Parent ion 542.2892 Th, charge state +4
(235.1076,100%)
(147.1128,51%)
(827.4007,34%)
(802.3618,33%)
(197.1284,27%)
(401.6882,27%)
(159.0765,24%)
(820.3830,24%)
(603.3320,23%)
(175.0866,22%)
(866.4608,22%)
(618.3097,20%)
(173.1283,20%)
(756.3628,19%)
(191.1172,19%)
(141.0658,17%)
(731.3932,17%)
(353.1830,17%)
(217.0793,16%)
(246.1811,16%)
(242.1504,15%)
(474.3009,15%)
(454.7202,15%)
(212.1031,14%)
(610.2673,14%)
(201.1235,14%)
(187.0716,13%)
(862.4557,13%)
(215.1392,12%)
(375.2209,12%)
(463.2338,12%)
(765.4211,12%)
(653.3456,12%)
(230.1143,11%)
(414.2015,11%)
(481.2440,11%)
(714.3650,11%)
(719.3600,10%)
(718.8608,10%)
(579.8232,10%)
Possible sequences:
1) LSEIAELKDQLVAGEHSQAK | very likely
Modified residues: none
Formula: C93H156N26O33
Error: -2.4 ppm
Matched intensity: 20%
Backbone bonds with an ion: 5 of 19
Species: Mus musculus
Neutral mass: 2165.128 Da
Residues the ladder does not order: L1-S2, E3-I4, A5-V12, G14-A19
Fragment annotation: 147.1128 [y1], 756.3628 [y7], 827.4007 [y8], 414.2015 [y8^2+], 862.4557 [y16^2+], 201.1235 [b2], 173.1283 [a2]

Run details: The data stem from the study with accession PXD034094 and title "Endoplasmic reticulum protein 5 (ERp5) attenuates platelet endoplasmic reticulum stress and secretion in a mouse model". Derived from Mus musculus. The study asks how loss of the intracellular protein disulphide isomerase ERp5 (Pdia6) affects platelet ER stress and secretion, using mice with a platelet-specific ERp5 knockout (Pf4Cre+/ERp5fl/fl) and wild-type controls. Platelet lysates and thrombin-activated releasates were profiled by label-free proteomics. Digestion of the proteins employed trypsin. Instrument and fragmentation method: Q Exactive HF, HCD.